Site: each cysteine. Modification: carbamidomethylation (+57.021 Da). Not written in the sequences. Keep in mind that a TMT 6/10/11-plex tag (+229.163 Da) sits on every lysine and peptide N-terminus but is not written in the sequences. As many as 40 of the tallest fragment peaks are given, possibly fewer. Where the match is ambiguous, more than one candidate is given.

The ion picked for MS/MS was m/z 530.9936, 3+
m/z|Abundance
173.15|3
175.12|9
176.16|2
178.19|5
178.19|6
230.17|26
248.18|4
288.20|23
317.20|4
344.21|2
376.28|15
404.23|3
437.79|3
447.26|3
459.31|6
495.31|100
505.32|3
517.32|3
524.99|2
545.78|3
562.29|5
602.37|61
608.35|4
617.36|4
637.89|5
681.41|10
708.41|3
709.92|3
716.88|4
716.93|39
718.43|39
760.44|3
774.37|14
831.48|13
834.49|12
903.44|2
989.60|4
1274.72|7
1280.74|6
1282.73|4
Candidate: SSLKDPEK
Chance of being right: 99%
Alternatives: none
Modified residues: only the fixed ones | Chemical formula: C62[13C]12H126N13[15N]3O21 | Error: -0.5 ppm | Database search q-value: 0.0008 | Organism: Homo sapiens | Observed mass: 1589.959 Da | Residues whose order the peaks leave open: none
Peak identities:
m/z 376.28: y1
m/z 505.32: y2
m/z 602.37: y3
m/z 637.89: y7++
m/z 317.20: b1
m/z 404.23: b2
m/z 517.32: b3
m/z 437.79: b4++
m/z 989.60: b5
m/z 495.31: b5++
m/z 608.35: b7++
m/z 524.99: precursor-H2O+++
m/z 230.17: intact tag

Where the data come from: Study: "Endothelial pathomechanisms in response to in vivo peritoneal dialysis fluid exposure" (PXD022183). Sample from Homo sapiens. The study examines how exposure to conventional glucose-based peritoneal dialysis fluid changes the proteome of peritoneal vascular endothelium. Omental arterioles were micro-dissected from biopsies of children on peritoneal dialysis and of age-matched controls with normal renal function, then compared by TMT multiplexed proteomics; a parallel in vitro endothelial cell model tested dialysis fluid with and without alanyl-glutamine. The digest was prepared with trypsin. Acquired on Q Exactive with HCD.